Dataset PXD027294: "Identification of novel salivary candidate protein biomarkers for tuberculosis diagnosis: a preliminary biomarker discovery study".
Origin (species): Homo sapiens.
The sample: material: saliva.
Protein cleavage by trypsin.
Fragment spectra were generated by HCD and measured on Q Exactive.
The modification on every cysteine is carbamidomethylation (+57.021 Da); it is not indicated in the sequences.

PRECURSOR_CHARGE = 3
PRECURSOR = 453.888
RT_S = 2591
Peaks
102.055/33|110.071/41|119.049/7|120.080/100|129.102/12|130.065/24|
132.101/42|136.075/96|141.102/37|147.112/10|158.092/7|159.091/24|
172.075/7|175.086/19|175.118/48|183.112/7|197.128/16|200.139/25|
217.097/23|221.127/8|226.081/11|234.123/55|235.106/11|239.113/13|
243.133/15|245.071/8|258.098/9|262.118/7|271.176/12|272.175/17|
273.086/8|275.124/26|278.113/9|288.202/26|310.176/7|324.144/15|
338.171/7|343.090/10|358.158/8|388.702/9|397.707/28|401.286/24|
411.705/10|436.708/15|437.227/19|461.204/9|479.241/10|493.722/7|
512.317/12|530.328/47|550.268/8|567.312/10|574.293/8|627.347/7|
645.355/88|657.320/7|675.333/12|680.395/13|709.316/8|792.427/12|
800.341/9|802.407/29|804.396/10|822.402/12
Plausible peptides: {"IWHHTFYNEL": 0.90}
Mods: none
Molecular formula: C66H86N16O16
Measured neutral mass: 1358.642 Da
Cleavage: one end was not made by the enzyme
Residues the ladder does not order: I1-H3, Y7-E9
Fragment matches: y1+ +L = 132.101; b3+ +IWH = 437.227; b4+ +H = 574.293; b5+ +T = 675.333; b5++ = 338.171; b6+ +F = 822.402; b6++ = 411.705; y2-H2O+ = 243.133; y3-NH3+ = 358.158; b5-H2O+ = 657.320; b6-H2O+ = 804.396; a2+ = 272.175; int. WHH = 461.204; imm. E = 102.055; imm. H = 110.071; imm. F = 120.080; imm. Y = 136.075; imm. W = 159.091